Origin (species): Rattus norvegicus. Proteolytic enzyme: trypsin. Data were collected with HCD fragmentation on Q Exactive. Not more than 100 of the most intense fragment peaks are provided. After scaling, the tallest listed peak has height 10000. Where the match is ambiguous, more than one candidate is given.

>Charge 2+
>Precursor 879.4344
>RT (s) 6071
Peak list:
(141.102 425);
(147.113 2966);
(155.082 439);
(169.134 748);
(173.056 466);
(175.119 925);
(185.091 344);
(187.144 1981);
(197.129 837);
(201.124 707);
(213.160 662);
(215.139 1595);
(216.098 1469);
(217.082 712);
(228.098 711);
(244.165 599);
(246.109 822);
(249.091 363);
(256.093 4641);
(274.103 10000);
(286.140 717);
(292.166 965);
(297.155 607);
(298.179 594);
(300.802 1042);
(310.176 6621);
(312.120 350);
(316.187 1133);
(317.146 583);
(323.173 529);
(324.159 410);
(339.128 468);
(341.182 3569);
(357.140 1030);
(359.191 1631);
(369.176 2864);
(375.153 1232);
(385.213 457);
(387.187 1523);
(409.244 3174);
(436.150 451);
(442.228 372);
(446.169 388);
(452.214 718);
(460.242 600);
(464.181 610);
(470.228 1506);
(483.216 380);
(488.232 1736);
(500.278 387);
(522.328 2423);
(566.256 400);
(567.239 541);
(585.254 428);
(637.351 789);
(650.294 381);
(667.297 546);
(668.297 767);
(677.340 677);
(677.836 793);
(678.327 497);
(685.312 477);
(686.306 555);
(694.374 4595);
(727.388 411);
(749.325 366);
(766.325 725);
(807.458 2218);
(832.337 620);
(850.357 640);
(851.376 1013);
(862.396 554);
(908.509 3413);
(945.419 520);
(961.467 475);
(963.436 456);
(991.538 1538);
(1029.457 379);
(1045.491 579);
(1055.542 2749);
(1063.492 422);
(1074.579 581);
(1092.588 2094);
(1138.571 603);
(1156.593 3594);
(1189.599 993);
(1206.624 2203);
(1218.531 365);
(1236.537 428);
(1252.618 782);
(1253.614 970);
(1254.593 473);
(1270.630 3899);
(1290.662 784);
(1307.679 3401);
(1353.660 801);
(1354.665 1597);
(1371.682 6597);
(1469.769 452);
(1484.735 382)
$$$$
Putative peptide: GDTITNTM[+15.9949]TLGDIVYK
Confidence: 99%
Other candidates: none in contention
Modified residues: oxidation on M8; Calculated mass: 1756.8553 Da; Explained intensity: 74%; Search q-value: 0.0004; Protein's organism: Rattus norvegicus; Stretches of unproven order: G1-D2
Fragment ions: [(274.103, "b3"), (310.176, "y2"), (1371.682, "y12"), (256.093, "b3-H2O"), (694.374, "y6"), (1270.630, "y11"), (1156.593, "y10"), (908.509, "y8"), (1307.679, "y12-CH4SO"), (409.244, "y3"), (147.113, "y1"), (369.176, "b4-H2O"), (1055.542, "y9"), (522.328, "y4"), (807.458, "y7"), (1092.588, "y10-CH4SO"), (187.144, "TI-CO internal"), (488.232, "b5"), (359.191, "a4"), (1354.665, "y12-NH3"), (215.139, "TI internal"), (991.538, "y9-CH4SO"), (387.187, "b4"), (470.228, "b5-H2O"), (216.098, "TN internal"), (316.187, "TIT internal"), (1253.614, "y11-NH3"), (292.166, "y2-H2O"), (197.129, "TI-H2O internal"), (246.109, "a3"), (1353.660, "y12-H2O"), (677.836, "y12-NH3²⁺"), (637.351, "y5"), (1252.618, "y11-H2O"), (286.140, "LGD internal"), (217.082, "DT internal"), (213.160, "IV internal"), (850.357, "b8"), (464.181, "TNTM[+15.9949] internal"), (1138.571, "y10-H2O"), (460.242, "a5"), (317.146, "TNT internal"), (686.306, "b7-NH3"), (685.312, "b7-H2O"), (173.056, "b2"), (585.254, "b6-NH3"), (1236.537, "b12"), (1218.531, "b12-H2O"), (249.091, "TM[+15.9949] internal")]